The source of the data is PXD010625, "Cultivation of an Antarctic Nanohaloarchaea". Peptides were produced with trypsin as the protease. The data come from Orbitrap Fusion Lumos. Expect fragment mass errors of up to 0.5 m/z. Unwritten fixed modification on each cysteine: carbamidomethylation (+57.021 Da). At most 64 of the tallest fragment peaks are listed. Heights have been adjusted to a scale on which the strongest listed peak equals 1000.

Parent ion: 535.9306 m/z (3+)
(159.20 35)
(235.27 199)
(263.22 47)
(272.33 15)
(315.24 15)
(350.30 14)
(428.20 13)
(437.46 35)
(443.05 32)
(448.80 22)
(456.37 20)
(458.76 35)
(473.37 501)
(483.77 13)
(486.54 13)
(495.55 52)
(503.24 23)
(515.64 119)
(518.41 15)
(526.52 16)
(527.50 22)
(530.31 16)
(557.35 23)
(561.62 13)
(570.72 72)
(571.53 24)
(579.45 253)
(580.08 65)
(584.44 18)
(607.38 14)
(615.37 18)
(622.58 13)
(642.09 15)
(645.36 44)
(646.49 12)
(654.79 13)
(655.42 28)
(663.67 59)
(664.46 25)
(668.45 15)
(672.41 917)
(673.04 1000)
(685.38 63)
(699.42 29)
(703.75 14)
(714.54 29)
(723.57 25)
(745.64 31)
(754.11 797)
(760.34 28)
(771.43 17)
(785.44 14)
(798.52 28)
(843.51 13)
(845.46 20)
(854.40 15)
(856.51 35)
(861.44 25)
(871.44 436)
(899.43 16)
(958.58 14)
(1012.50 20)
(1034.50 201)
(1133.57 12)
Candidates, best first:
- VYWQIRDGDPNSR: secure, 99%
PTMs: none | Molecular formula: C70H104N22O22 | Calculated monoisotopic mass: 1604.7696 Da | Explained intensity: 70% | Backbone bonds with an ion: 9 of 12 | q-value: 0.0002 | Neutral mass: 1604.770 Da
Fragment assignments: y4 at 473.37; y6 at 645.36; y7 at 760.34; y8^2 at 458.76; y9^2 at 515.64; y10^2 at 579.45; y11^2 at 672.41; y11^3 at 448.80; y12^2 at 754.11; y12^3 at 503.24; b2 at 263.22; b11^2 at 673.04; a2 at 235.27; immonium W at 159.20; y6 isotope at 646.49